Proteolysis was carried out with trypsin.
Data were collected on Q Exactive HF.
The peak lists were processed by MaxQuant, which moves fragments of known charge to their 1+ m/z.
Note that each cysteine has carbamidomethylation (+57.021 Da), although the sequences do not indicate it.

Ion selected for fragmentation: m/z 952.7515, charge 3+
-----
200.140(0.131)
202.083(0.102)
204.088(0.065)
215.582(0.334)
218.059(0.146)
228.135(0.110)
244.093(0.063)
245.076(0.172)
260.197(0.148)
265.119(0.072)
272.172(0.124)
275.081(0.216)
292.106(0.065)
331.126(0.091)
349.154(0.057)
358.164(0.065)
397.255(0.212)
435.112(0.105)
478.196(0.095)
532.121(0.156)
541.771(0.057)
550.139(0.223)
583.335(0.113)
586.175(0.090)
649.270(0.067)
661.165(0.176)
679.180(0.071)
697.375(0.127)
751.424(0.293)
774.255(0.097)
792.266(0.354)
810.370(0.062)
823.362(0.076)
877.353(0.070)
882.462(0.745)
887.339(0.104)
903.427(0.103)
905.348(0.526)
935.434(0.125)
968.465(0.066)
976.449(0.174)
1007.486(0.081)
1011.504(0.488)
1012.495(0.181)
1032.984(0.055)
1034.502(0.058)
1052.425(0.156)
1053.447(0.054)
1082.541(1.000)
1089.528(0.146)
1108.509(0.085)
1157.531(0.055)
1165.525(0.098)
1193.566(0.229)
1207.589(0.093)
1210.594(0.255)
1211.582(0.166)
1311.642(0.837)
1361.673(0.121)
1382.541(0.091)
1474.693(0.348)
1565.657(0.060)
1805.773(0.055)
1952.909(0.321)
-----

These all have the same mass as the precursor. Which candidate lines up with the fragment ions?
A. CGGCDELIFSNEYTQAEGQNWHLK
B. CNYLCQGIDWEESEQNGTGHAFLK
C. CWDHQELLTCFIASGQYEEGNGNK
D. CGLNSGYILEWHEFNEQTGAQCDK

Answer: A (CGGCDELIFSNEYTQAEGQNWHLK).

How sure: very strong
Labelled peaks: 1082.541 is y9, 1311.642 is y11, 882.462 is y7, 905.348 is b8, 1011.504 is y8, 792.266 is b7, 1474.693 is y12, 1210.594 is y10, 1193.566 is y10-NH3, 550.139 is b5, 275.081 is b3, 397.255 is y3, 661.165 is b6-H2O, 976.449 is y16++, 245.076 is int DE, 1211.582 is y20++, 1052.425 is b9, 532.121 is b5-H2O, 260.197 is y2, 218.059 is b2, 1089.528 is y18++, 697.375 is y5, 583.335 is y4, 435.112 is b4, 887.339 is b8-H2O, 202.083 is int SN, 774.255 is b7-H2O, 478.196 is int FSNE, 331.126 is int SNE, 1382.541 is b12, 265.119 is int YT, 679.180 is b6, 877.353 is a8, 244.093 is int NE, 541.771 is y9++, 1032.984 is y17++